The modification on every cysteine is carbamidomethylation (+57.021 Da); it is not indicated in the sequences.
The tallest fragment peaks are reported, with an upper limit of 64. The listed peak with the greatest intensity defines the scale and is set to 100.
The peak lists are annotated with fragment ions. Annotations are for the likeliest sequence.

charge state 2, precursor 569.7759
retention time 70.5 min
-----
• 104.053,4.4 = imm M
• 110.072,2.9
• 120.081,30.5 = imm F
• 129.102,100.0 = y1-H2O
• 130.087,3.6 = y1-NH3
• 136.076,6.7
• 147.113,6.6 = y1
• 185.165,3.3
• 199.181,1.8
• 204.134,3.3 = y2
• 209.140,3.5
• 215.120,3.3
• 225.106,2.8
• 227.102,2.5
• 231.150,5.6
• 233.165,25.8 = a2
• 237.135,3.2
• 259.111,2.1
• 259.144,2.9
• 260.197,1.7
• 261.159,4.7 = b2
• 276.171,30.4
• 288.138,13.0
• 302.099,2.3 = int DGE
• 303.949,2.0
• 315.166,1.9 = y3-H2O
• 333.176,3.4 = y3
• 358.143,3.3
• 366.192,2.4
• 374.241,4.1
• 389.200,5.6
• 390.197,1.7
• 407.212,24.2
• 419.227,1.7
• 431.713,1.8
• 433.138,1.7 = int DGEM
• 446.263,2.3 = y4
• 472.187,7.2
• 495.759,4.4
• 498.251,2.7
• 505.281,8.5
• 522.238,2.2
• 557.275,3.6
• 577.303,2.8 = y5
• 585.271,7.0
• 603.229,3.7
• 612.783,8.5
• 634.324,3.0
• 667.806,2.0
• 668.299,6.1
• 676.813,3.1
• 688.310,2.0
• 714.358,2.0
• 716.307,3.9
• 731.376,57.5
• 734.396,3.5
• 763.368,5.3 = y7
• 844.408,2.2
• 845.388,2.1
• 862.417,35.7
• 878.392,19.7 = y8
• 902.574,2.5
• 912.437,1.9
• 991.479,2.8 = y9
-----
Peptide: FIDGEMLEGK
Confidence in the match: 0.99
PTMs: none | Formula: C50H79N11O17S | Theoretical neutral mass: 1137.5376 Da | Precursor mass error: -0.3 ppm | Matched intensity: 42% | Backbone bonds with an ion: 8 of 9 | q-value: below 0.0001 | From protein: Histone-lysine N-methyltransferase SETD7 (Setd7, Q8VHL1) | Location: 159-168
Looks chimeric with: FKMPEMNIK (2+), giving y2 260.197, b2 276.171, y3 374.241, b3 407.212, y4 505.281, y5 634.324, y6 731.376, y7 862.417

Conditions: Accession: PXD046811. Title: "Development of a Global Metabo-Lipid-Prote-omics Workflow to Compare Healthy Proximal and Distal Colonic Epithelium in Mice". The biological source of the sample is Mus musculus. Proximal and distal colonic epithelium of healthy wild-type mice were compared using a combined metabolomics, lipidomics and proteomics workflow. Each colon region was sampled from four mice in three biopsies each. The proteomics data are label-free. Experimental condition: genotype: wild type; health: healthy. Peptides were generated by digestion with trypsin. Fragmentation: HCD; instrument: Q Exactive HF-X.